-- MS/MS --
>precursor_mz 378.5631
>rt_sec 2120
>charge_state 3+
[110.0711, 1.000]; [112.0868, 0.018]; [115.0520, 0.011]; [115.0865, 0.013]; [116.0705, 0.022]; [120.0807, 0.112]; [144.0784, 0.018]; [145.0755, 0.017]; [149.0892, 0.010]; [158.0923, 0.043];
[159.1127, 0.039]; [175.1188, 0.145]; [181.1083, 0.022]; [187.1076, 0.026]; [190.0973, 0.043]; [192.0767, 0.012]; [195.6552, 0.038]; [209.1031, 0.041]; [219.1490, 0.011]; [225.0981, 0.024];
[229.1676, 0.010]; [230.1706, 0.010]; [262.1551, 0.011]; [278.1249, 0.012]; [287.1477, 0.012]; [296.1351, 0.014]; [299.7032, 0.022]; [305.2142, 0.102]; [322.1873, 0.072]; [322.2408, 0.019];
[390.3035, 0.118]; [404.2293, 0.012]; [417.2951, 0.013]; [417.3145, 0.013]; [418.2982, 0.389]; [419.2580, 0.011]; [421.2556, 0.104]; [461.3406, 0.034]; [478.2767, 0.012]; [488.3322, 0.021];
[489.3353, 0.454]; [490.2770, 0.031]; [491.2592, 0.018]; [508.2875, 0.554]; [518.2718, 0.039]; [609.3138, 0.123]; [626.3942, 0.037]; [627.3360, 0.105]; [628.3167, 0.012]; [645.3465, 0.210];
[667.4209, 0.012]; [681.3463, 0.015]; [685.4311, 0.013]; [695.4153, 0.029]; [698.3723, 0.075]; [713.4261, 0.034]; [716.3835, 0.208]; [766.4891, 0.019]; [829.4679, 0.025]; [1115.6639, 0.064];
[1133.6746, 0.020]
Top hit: [+304.2071]-IAHSVFR (prob. 0.99)
Formula: C46[13C]7H85N13[15N]2O12
Monoisotopic mass: 1132.6678 Da
Share of listed intensity explained: 86%
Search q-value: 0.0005
Taxon: Rattus norvegicus
Interpreted peaks: y1 (175.1188); y2 (322.1873); y3 (421.2556); y4 (508.2875); y5 (645.3465); y6 (716.3835); b1 (418.2982); b2 (489.3353); b3 (626.3942); b4 (713.4261); y1-NH3 (158.0923); y3-NH3 (404.2293); y4-H2O (490.2770); y4-NH3 (491.2592); y5-H2O (627.3360); y5-NH3 (628.3167); y6-H2O (698.3723); b4-H2O (695.4153); a1 (390.3035); a2 (461.3406); a4 (685.4311); precursor (1133.6746); internal-SV-CO (159.1127); internal-AH-CO (181.1083); internal-SV (187.1076); internal-AH (209.1031); internal-HS (225.0981); internal-AHS-H2O (278.1249); internal-AHS (296.1351); Imm-H (110.0711); Imm-R-NH3 (112.0868); Imm-F (120.0807); whole tag (305.2142)

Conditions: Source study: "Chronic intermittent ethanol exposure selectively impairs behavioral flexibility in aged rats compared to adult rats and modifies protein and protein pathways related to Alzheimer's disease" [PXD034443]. Source organism: Rattus norvegicus. Experimental condition: material: hippocampus; time: aged (70 weeks old at start); tmt mix: ethanol gavage and water gavage rats; fraction: 13. Proteolytic enzyme: trypsin. Mass spectrometer: Q Exactive HF.